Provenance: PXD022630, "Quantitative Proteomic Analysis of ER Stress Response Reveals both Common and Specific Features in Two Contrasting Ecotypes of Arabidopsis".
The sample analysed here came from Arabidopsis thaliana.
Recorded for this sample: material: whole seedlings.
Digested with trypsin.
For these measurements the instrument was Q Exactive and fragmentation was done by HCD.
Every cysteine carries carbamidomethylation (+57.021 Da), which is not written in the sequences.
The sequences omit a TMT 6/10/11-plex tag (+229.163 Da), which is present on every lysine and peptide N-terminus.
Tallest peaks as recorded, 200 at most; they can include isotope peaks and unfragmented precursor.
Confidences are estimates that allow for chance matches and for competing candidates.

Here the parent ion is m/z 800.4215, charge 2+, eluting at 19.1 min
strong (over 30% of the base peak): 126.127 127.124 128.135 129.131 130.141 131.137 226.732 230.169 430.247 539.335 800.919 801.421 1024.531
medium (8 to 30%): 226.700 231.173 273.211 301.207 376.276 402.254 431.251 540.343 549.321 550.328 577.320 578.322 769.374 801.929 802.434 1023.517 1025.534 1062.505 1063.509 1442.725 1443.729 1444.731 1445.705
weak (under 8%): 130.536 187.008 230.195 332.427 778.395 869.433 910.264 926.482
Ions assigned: {"126.13": "tag reporter", "127.12": "tag reporter", "128.14": "tag reporter", "129.13": "tag reporter", "130.14": "tag reporter", "131.14": "tag reporter", "230.17": "tag ion", "231.17": "tag ion 13C", "273.21": "a_1", "301.21": "b_1", "376.28": "y_1", "402.25": "a_2", "430.25": "b_2", "431.25": "b_2 13C", "539.34": "y_2", "540.34": "y_2 13C", "549.32": "a_3", "550.33": "a_3 13C", "577.32": "b_3", "578.32": "b_3 13C", "869.43": "y_6", "926.48": "y_7", "1023.52": "y_8"}
Peptide candidates:
1. AEFPGSGADYK (very high, 99%)
Modifications: only the fixed ones; Calculated monoisotopic mass: 1598.8346 Da; Mass error: -3.9 ppm; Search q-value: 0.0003; Precursor neutral mass: 1598.828 Da; Stretches of unproven order: S6-D9